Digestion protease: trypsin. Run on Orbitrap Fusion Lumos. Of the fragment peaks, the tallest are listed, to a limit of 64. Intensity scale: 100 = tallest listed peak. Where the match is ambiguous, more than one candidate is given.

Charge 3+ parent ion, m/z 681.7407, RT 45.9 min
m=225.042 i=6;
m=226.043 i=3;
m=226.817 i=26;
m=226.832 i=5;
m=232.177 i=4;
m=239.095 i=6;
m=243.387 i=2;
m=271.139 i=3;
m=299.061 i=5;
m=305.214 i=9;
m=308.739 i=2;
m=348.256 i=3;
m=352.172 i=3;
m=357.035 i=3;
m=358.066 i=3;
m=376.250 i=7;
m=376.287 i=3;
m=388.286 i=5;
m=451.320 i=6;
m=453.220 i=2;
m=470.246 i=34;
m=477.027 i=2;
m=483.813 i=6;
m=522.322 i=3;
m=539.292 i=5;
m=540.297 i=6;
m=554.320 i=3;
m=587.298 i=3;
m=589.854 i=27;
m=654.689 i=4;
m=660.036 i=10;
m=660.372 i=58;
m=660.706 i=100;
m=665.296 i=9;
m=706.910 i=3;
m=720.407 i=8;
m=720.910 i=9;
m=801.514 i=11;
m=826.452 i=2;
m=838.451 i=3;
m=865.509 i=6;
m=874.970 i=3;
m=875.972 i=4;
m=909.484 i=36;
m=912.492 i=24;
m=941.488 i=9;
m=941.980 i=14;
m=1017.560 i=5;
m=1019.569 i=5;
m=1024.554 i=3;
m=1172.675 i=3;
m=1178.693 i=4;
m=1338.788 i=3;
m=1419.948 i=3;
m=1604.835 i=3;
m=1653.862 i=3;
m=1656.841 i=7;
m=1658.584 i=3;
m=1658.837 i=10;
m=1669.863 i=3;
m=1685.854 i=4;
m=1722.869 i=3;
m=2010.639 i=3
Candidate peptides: {"[TMTpro]-GTAK[TMTpro]PDPAVM[Oxidation]K[TMTpro]": "85%"}
Formula: C72[13C]21H158N16[15N]6O25S
Monoisotopic mass: 2042.2016 Da
Share of listed intensity explained: 13%
Cleavages seen: 3 of 10
Precursor neutral mass: 2042.200 Da
Order taken from the database: G1-K4, P5-D6, P7-M10
Fragment ions:
- cleaved tag, 305.214
- y1, 451.320
- b4(2+), 483.813
- y7(2+), 539.292
- b6(2+), 589.854
- y5-CH4SO, 801.514
- y5, 865.509
- b6, 1178.693